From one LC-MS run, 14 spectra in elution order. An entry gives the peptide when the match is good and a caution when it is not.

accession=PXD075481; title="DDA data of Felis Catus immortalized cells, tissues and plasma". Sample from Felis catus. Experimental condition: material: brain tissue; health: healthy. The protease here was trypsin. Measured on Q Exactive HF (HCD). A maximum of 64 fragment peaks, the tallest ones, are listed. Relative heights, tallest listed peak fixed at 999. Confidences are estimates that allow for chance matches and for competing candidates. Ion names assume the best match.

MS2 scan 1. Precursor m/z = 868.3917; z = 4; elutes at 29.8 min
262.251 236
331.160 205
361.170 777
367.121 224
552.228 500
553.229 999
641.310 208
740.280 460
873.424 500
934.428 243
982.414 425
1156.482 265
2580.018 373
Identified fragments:
361.170  y(4)
873.424  y(9)
740.280  b(7)
982.414  b(9)
331.160  int. TQT
Match: AHGESEEEIETQTPGETQKQEEEPAKSEPTGS with an M+1 precursor - about even, 55%; or something else - about even, 45%

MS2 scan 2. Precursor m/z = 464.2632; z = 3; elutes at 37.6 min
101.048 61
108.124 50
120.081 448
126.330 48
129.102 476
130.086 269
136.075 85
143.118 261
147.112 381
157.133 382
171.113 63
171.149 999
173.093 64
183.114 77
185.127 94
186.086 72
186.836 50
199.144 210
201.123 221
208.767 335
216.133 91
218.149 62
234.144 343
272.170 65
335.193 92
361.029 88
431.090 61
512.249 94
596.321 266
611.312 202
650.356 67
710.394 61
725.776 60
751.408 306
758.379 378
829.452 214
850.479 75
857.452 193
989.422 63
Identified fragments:
147.112  y(1)
234.144  y(2)
335.193  y(3)
596.321  y(10)^2+
199.144  b(2)
129.102  y(1)-H2O
130.086  y(1)-NH3
216.133  y(2)-H2O
171.149  a(2)
183.114  int. VT-H2O
201.123  int. VT
512.249  int. PREE
611.312  int. PREEV
758.379  int. PREEVF
120.081  Imm-F
Match: VVPREEVFVTSK with an M+1 precursor - highly likely, 90%

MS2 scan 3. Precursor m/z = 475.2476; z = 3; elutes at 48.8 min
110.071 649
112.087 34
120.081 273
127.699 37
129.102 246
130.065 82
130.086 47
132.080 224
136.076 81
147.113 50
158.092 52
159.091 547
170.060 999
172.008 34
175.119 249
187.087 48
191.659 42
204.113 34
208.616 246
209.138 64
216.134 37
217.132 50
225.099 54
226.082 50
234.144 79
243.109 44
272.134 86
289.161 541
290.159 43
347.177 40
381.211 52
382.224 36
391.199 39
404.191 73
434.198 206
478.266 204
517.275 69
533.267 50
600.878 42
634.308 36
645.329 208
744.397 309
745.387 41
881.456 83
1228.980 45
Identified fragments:
175.119  y(1)
289.161  y(2)
404.191  y(3)
517.275  y(4)
645.329  y(5)
744.397  y(6)
881.456  y(7)
158.092  y(1)-NH3
272.134  y(2)-NH3
243.109  int. QN
110.071  Imm-H
112.087  Imm-R-NH3
159.091  Imm-W
Match: WQNIHVQIDNR with an M+1 precursor - almost certain, 99%

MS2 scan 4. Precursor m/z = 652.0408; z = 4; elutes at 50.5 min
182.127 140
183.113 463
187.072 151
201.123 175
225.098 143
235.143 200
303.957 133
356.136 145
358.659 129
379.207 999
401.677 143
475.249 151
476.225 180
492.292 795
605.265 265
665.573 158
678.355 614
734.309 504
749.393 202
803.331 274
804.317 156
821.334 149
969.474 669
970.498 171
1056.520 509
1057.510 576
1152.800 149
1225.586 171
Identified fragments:
379.207  y(3)
492.292  y(4)
678.355  y(6)
749.393  y(7)
969.474  y(9)
1056.520  y(10)
476.225  b(4)-NH3
605.265  b(5)-NH3
734.309  b(6)-NH3
821.334  b(7)-NH3
187.072  int. EG
225.098  int. HS
Match: QVQHEESAEGEADHSGYAGELGFR with an M+2 precursor - more likely than not, 75%; or Q[Deamidated]VQHEESAEGEADHSGYAGELGFR with an M+1 precursor - less likely, 10%; or something else - less likely, 15%

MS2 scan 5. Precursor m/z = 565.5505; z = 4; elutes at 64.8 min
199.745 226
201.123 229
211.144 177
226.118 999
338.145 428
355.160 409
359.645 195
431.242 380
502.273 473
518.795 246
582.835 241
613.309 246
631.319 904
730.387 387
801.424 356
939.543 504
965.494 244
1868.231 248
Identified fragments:
431.242  y(3)
502.273  y(4)
631.319  y(5)
730.387  y(6)
801.424  y(7)
939.543  b(8)
518.795  b(9)^2+
582.835  b(10)^2+
613.309  y(5)-H2O
211.144  b(2)-NH3
226.118  int. PQ
338.145  int. EAH
355.160  int. PQE
Match: KVVDRPMLPQEYAVEAHFK with an M+2 precursor - highly likely, 90%

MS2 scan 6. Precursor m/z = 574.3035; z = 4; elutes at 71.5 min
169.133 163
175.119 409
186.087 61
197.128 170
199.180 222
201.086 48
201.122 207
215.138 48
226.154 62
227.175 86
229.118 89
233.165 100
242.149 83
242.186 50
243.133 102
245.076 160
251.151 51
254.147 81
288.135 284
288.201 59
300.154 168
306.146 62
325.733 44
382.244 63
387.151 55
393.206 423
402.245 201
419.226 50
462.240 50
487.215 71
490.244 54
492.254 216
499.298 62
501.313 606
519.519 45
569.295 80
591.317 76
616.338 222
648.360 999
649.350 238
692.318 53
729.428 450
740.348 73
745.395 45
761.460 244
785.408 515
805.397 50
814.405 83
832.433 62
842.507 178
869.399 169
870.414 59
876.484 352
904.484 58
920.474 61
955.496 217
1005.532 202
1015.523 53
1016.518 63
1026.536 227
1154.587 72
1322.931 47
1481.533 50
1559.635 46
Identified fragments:
175.119  y(1)
492.254  y(4)
591.317  y(5)
648.360  y(6)
785.408  y(7)
393.206  y(7)^2+
955.496  y(9)
1026.536  y(10)
1154.587  y(11)
869.399  y(16)-NH3^2+
649.350  b(7)-H2O
745.395  b(15)-H2O^2+
814.405  b(16)-NH3^2+
569.295  prec-H2O^4+
242.149  int. AGI
254.147  int. VGP
Match: GVGPVKENDEIQAGIHGVVSMR with an M+2 precursor - highly likely, 85%; or something else - less likely, 15%

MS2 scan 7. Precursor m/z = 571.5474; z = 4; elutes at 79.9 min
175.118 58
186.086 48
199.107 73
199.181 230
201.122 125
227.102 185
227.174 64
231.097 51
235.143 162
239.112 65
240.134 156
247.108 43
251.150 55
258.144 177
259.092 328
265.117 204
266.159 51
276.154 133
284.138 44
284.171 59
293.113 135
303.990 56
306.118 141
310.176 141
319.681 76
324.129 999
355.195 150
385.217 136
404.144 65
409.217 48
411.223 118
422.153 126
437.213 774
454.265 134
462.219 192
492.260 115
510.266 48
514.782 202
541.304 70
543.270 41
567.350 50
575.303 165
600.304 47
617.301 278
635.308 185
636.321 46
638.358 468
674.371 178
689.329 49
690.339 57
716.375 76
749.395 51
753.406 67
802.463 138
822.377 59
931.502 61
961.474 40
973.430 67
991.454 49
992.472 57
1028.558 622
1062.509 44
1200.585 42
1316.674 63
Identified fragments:
276.154  y(2)
462.219  y(4)
575.303  y(5)
674.371  y(6)
802.463  y(7)
931.502  y(8)
1028.558  y(9)
514.782  y(9)^2+
324.129  b(3)
437.213  b(4)
635.308  b(6)
992.472  b(9)
258.144  y(2)-H2O
306.118  b(3)-H2O
617.301  b(6)-H2O
716.375  b(7)-H2O
409.217  a(4)
199.107  int. PT
201.122  int. TV
227.102  int. PE
231.097  int. EE-CO
251.150  int. HI
259.092  int. EE
265.117  int. EY-CO
293.113  int. EY
355.195  int. PEK
404.144  int. EEY-H2O
422.153  int. EEY
454.265  int. VPEK
567.350  int. PEKVL
Match: DAHIPTVEEYVPEKVLGEEK with an M+1 precursor - almost certain, 99%

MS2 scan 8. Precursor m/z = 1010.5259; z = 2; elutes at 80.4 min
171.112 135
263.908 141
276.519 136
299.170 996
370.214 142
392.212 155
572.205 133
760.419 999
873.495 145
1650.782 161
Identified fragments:
392.212  y(4)
760.419  y(8)
873.495  y(9)
171.112  b(2)
299.170  b(3)
Match: AVQLMASSN[Deamidated]GSVLPSALSASK with an M+1 precursor - more likely than not, 80%; or AVQLMASSNGSVLPSALSASK with an M+2 precursor - less likely, 10%

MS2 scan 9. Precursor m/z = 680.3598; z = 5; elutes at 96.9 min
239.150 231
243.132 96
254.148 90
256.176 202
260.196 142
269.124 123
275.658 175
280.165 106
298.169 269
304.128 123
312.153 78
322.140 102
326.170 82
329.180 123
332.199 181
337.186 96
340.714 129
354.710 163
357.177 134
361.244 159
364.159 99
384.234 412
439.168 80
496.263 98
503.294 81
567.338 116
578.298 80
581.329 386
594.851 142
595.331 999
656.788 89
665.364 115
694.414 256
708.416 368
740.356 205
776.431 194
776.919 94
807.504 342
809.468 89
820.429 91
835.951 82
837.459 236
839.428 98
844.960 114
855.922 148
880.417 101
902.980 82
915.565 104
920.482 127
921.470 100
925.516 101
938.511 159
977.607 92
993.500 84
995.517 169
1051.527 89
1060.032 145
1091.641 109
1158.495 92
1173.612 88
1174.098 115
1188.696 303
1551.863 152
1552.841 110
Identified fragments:
260.196  y(2)
361.244  y(3)
581.329  y(5)
694.414  y(6)
807.504  y(7)
977.607  y(9)
1091.641  y(10)
1188.696  y(11)
594.851  y(11)^2+
1551.863  y(14)
776.431  y(14)^2+
844.960  y(15)^2+
995.517  y(17)^2+
1060.032  y(18)^2+
1173.612  y(20)^2+
820.429  y(21)^3+
256.176  b(2)
384.234  b(3)
595.331  b(5)
298.169  b(5)^2+
708.416  b(6)
354.710  b(6)^2+
837.459  b(7)
938.511  b(8)
254.148  y(4)-NH3^2+
835.951  y(15)-H2O^2+
1051.527  y(18)-NH3^2+
239.150  b(2)-NH3
578.298  b(5)-NH3
920.482  b(8)-H2O
921.470  b(8)-NH3
567.338  a(5)
809.468  a(7)
243.132  int. LE
269.124  int. PNG
304.128  int. GYT-H2O
322.140  int. GYT
329.180  int. TIN
357.177  int. NLE
364.159  int. HPE
496.263  int. RQPN
Match: VRQPNLETINLEWDHPEHPNGILIGYTLK with an M+1 precursor - more likely than not, 75%; or VRQPNLETIN[Deamidated]LEWDHPEHPNGILIGYTLK - less likely, 20%

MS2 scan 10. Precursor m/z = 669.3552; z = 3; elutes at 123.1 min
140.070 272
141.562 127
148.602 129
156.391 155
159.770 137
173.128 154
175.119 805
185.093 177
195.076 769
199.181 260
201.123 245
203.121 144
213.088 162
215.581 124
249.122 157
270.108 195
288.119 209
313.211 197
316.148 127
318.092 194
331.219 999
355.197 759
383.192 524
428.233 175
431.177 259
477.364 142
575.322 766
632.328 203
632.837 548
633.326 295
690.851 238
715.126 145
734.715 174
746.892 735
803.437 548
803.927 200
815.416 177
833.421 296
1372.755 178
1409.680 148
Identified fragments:
175.119  y(1)
331.219  y(2)
575.322  y(10)^2+
632.837  y(11)^2+
746.892  y(13)^2+
803.437  y(14)^2+
288.119  b(3)
313.211  y(2)-H2O
428.233  y(3)-H2O
833.421  y(7)-NH3
213.088  b(2)-H2O
270.108  b(3)-H2O
383.192  b(4)-H2O
173.128  int. SL-CO
201.123  int. SL
316.148  int. DSL
318.092  int. DDS
431.177  int. LDDS
Match: ETGLLLDDSLVSLFGN[Deamidated]RR - highly likely, 90%

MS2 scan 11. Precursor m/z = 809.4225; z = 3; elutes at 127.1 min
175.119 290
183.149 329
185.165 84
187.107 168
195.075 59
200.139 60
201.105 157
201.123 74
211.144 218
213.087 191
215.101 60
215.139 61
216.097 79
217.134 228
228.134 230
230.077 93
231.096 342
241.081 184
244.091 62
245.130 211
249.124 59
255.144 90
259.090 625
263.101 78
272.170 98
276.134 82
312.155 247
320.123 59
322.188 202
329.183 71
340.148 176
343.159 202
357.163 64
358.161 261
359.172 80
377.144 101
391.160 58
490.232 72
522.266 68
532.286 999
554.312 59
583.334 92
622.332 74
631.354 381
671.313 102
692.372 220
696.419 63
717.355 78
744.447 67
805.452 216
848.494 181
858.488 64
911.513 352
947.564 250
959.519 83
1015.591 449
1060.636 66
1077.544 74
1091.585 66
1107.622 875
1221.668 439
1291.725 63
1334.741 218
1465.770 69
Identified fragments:
175.119  y(1)
583.334  y(5)
696.419  y(6)
911.513  y(8)
1107.622  y(10)
554.312  y(10)^2+
1221.668  y(11)
1334.741  y(12)
1465.770  y(13)
259.090  b(2)
358.161  b(3)
241.081  b(2)-H2O
340.148  b(3)-H2O
231.096  a(2)
322.188  int. HAI
329.183  int. SQL
343.159  int. DNL
359.172  int. NLM
377.144  int. FDN
490.232  int. IFDN
Match: EEVIFDNLMLNPVSQLSHAIR with an M+1 precursor - highly likely, 85%; or EEVIFDN[Deamidated]LMLNPVSQLSHAIR - less likely, 10%

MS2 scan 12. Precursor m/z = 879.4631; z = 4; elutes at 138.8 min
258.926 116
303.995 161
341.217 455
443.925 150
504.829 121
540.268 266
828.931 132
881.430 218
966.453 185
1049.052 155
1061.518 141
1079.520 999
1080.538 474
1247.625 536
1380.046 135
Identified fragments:
881.430  y(8)
1079.520  y(10)
540.268  y(10)^2+
1247.625  y(12)
828.931  b(16)^2+
1049.052  b(21)^2+
1061.518  y(10)-H2O
Match: DLTGILAHALEASHVQGVLNGVAPAPTTTNAEFAK with an M+1 precursor - about even, 50%; or DLTGILAHALEASHVQGVLN[Deamidated]GVAPAPTTTNAEFAK - less likely, 10%; or something else - about even, 40%

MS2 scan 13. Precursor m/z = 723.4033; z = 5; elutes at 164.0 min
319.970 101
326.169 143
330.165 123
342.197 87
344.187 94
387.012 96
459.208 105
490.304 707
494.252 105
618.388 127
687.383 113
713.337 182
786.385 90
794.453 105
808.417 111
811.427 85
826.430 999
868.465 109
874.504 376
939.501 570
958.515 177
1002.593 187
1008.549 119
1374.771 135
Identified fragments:
618.388  y(5)
874.504  y(7)
1002.593  y(8)
687.383  y(11)^2+
794.453  y(13)^2+
958.515  y(16)^2+
713.337  b(7)
939.501  b(9)
808.417  b(8)-H2O
342.197  int. DLI
Match: APAKTEDLIQSVLTEVEAQTIEELKQQKPFVK with an M+2 precursor - highly likely, 85%; or something else - less likely, 15%

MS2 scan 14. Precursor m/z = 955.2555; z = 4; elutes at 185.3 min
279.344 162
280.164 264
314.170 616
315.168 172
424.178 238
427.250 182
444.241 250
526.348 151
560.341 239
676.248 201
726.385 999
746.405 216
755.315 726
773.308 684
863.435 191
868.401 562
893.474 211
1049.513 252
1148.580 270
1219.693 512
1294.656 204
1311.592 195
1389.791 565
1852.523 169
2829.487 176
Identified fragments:
444.241  y(4)
315.168  y(6)^2+
726.385  y(7)
863.435  y(8)
1049.513  y(9)
1148.580  y(10)
314.170  b(3)
427.250  b(4)
1294.656  b(12)
Match: AELILPN[Deamidated]GQEIDIPISYLTSVSSLIVWHPANPAEK with an M+2 precursor - highly likely, 85%; or something else - less likely, 15%